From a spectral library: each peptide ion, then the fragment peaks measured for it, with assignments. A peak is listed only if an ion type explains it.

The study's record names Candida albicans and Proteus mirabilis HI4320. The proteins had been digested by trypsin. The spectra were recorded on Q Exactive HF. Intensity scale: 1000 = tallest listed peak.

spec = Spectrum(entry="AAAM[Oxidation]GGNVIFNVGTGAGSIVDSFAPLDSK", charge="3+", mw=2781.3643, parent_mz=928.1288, mz=np.array([120.081,129.102,130.086,143.082,147.112,169.097,183.150,201.123,211.144,214.119,216.134,234.145,262.119,287.136,326.172,349.171,413.202,462.257,541.298,559.309,630.347,688.310,784.373,801.394,864.448,979.468]), i=np.array([477,90,78,112,60,106,107,62,110,171,62,243,176,65,302,184,97,79,133,1000,288,255,77,171,132,166]), ion=["Imm-F","y1-H2O","y1-NH3","b2","y1","int(AP)","int(PL-CO)","int(SI)","int(PL)","b3","y2-H2O","y2","int(FN)","int(GTGA)","int(PLD)","y3","int(PLDS)","y4","y5-H2O","y5","y6","b8","b9-NH3","b9","y8","y9"])
Reliability: 0.99

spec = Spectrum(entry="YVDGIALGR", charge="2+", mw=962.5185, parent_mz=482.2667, mz=np.array([136.076,143.118,157.133,158.093,171.113,175.119,185.129,215.115,232.140,235.144,242.151,263.139,272.124,286.139,328.198,345.224,357.175,399.234,416.262,529.341,586.368,683.378,684.374,701.396,800.470]), i=np.array([1000,17,26,53,20,83,18,50,32,386,48,28,14,74,50,35,56,27,115,17,284,18,20,311,47]), ion=["Imm-Y","int(GI-CO)","int(IA-CO)","y1-NH3","int(GI)","y1","int(IA)","y2-NH3","y2","a2","int(GIA)","b2","int(VDG)","int(DGI)","y3-NH3","y3","int(DGIA)","y4-NH3","y4","y5","y6","y7-H2O","y7-NH3","y7","y8"])
Reliability: 0.99